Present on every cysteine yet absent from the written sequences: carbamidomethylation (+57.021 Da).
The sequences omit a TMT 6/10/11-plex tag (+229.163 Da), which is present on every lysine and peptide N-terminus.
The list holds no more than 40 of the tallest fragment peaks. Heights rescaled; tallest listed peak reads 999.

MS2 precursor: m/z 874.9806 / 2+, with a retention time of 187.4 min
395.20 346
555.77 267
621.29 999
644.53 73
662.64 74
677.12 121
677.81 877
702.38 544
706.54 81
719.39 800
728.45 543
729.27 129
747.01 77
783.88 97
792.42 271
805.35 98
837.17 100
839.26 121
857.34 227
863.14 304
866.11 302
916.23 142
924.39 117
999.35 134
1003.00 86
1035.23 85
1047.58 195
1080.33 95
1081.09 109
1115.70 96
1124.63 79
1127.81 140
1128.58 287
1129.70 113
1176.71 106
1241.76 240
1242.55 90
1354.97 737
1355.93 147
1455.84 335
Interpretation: TELEPLSELITQF
Confidence: 0.99
Modifications: only the fixed ones
Formula: C77[13C]4H130N15[15N]O26
Calculated monoisotopic mass: 1747.9447 Da
Precursor error: +1.1 ppm
Bonds covered: 6 of 12
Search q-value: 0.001
Protein match: Maintenance of ploidy protein mob1 (PAPYR_6537, A0ABQ8UF37)
Location: 201-213
Cleavage: one end was not made by the enzyme
Residues whose order the peaks leave open: T1-L3, P5-E8, Q12-F13
Assigned peaks: 395.20 -> y3, 621.29 -> y5, 1047.58 -> y9, 1176.71 -> y10, 702.38 -> b4, 1128.58 -> b8, 1241.76 -> b9, 1354.97 -> b10, 1455.84 -> b11, 866.11 -> precursor-H2O++, 1129.70 -> b8 isotope, 1355.93 -> b10 isotope

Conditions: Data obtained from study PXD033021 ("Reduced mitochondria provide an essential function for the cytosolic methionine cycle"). The biological material was derived from Paratrimastix pyriformis. Sample conditions: material: cells; tmt channels: differential centrifugation subcellular fractions (LOPIT). Protease for the digest: trypsin. Acquisition details: instrument Orbitrap Fusion, fragmentation CID. Expect fragment mass errors of up to 0.5 m/z.